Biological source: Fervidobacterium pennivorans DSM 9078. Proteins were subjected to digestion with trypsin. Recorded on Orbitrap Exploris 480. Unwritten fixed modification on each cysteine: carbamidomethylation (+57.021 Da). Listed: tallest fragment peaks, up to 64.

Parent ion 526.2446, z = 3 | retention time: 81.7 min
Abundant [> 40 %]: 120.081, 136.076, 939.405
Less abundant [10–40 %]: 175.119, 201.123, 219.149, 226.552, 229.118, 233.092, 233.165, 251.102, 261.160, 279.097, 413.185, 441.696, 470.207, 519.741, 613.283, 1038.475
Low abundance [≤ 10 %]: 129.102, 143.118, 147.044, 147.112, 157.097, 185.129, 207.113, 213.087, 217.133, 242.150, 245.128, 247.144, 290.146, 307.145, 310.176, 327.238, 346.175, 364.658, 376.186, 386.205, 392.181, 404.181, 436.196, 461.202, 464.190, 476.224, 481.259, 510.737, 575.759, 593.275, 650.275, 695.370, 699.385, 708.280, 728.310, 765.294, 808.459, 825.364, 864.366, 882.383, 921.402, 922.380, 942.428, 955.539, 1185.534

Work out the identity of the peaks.
y1 +R	175.119
y2 +D	290.146
y3 +W	476.224
y4 +H	613.283
y4^2	307.145
y5 +D	728.310
y5^2	364.658
y6 +P	825.364
y6^2	413.185
y7 +G	882.383
y7^2	441.696
y8 +G	939.405
y8^2	470.207
y9 +V	1038.475
y9^2	519.741
y10 +F	1185.534
y10^2	593.275
b2 +YD	279.097
b3 +I	392.181
y6-18^2	404.181
y7-18	864.366
y8-18	921.402
y8-17	922.380
y8-18^2	461.202
y9-18^2	510.737
a2	251.102
internal VG-28	129.102
internal VG	157.097
internal DI-28	201.123
internal PD	213.087
internal FV-28	219.149
internal DI	229.118
internal IF-28	233.165
internal FV	247.144
internal IF	261.160
internal DIF	376.186
imm F	120.081
imm Y	136.076

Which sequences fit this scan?
* YDIFVGGPDHWDR - high, 99%

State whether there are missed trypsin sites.
None.